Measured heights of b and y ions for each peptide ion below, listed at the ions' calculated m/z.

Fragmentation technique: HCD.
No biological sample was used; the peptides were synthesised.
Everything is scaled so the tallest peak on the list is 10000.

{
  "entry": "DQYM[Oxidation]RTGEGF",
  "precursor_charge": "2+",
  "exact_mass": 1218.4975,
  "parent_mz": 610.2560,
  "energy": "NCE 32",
  "mz": [166.09, 223.11, 244.09, 352.15, 406.17, 407.16, 488.71, 666.32, 710.29, 811.34, 813.36, 868.36, 976.42, 997.40, 1054.43],
  "y": [6343, 5591, 8496, 215, 323, 968, 645, 3872, 860, 1613, 4302, 1183, 10000, 3010, 1505],
  "ion": ["y(1)", "y(2)", "b(2)", "y(3)", "b(6)++", "b(3)", "y(8)++", "y(6)", "b(5)", "b(6)", "y(7)", "b(7)", "y(8)", "b(8)", "b(9)"]
}

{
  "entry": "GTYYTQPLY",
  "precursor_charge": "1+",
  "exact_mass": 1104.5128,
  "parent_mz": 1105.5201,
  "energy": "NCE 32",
  "mz": [159.08, 182.08, 295.17, 322.14, 392.22, 485.20, 520.28, 586.25, 714.31, 811.36, 924.45],
  "y": [217, 652, 3804, 3696, 10000, 1522, 544, 2174, 870, 435, 217],
  "ion": ["b(2)", "y(1)", "y(2)", "b(3)", "y(3)", "b(4)", "y(4)", "b(5)", "b(6)", "b(7)", "b(8)"]
}

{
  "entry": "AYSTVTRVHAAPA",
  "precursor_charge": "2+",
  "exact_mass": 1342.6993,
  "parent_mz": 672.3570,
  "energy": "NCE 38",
  "mz": [187.11, 235.11, 258.14, 322.14, 508.27, 543.79, 579.31, 779.40, 822.46, 878.47, 921.53, 1015.53, 1022.57, 1086.57, 1109.61, 1157.61],
  "y": [10000, 1100, 1000, 400, 2700, 1200, 600, 900, 800, 1400, 800, 600, 600, 1000, 1801, 2500],
  "ion": ["y(2)", "b(2)", "y(3)", "b(3)", "b(9)++", "b(10)++", "b(11)++", "b(7)", "y(8)", "b(8)", "y(9)", "b(9)", "y(10)", "b(10)", "y(11)", "b(11)"]
}

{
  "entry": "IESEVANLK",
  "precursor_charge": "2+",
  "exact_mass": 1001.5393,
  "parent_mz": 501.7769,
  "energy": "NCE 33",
  "mz": [147.11, 243.13, 260.20, 330.17, 374.24, 445.28, 544.35, 673.39, 760.42, 889.46],
  "y": [2000, 8301, 1000, 200, 2300, 2800, 2900, 1000, 10000, 4199],
  "ion": ["y(1)", "b(2)", "y(2)", "b(3)", "y(3)", "y(4)", "y(5)", "y(6)", "y(7)", "y(8)"]
}

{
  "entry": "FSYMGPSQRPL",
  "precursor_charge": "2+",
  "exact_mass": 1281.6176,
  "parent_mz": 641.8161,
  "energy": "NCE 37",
  "mz": [229.15, 235.11, 349.20, 377.71, 385.26, 398.17, 513.31, 600.35, 697.40, 754.42, 885.46, 1048.52, 1135.56],
  "y": [800, 1300, 700, 200, 500, 500, 400, 1000, 4099, 10000, 4299, 1400, 900],
  "ion": ["y(2)", "b(2)", "y(6)++", "y(7)++", "y(3)", "b(3)", "y(4)", "y(5)", "y(6)", "y(7)", "y(8)", "y(9)", "y(10)"]
}

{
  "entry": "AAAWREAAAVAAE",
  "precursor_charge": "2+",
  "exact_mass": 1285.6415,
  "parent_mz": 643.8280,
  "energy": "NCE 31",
  "mz": [143.08, 148.06, 214.12, 219.10, 290.13, 378.69, 389.20, 414.21, 449.73, 499.26, 534.78, 556.30, 570.30, 685.34, 756.38, 827.42, 887.46, 898.45, 997.52, 1068.56, 1073.54, 1139.60, 1144.57],
  "y": [1899, 6001, 300, 6802, 2000, 500, 400, 2600, 5098, 3799, 900, 400, 100, 400, 1400, 2600, 300, 10000, 6602, 4700, 100, 1000, 200],
  "ion": ["b(2)", "y(1)", "b(3)", "y(2)", "y(3)", "b(7)++", "y(4)", "b(8)++", "b(9)++", "b(10)++", "b(11)++", "b(5)", "b(12)++", "b(6)", "b(7)", "b(8)", "y(9)", "b(9)", "b(10)", "b(11)", "y(10)", "b(12)", "y(11)"]
}

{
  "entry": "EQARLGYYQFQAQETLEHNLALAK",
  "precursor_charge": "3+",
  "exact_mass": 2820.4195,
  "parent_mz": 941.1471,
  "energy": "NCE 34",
  "mz": [147.11, 218.15, 258.11, 329.15, 331.23, 383.73, 402.27, 485.25, 491.24, 515.36, 555.27, 598.33, 628.81, 629.40, 655.35, 692.84, 728.35, 766.46, 818.42, 895.50, 981.48, 1008.58, 1097.02, 1109.54, 1154.04, 1210.59, 1238.67, 1246.10, 1256.61, 1366.73, 1384.66, 1437.77, 1455.70, 1712.80],
  "y": [4199, 5498, 1500, 700, 2100, 600, 1600, 1600, 500, 1700, 2100, 1000, 1000, 2700, 1300, 400, 700, 4299, 5601, 1700, 6699, 1899, 700, 10000, 1801, 1400, 3000, 1000, 4099, 1200, 2100, 2200, 1400, 700],
  "ion": ["y(1)", "y(2)", "b(2)", "b(3)", "y(3)", "y(7)++", "y(4)", "b(4)", "b(8)++", "y(5)", "b(9)++", "b(5)", "b(10)++", "y(6)", "b(6)", "b(11)++", "b(12)++", "y(7)", "b(7)", "y(8)", "b(8)", "y(9)", "b(18)++", "b(9)", "b(19)++", "b(20)++", "y(11)", "b(21)++", "b(10)", "y(12)", "b(11)", "y(13)", "b(12)", "b(14)"]
}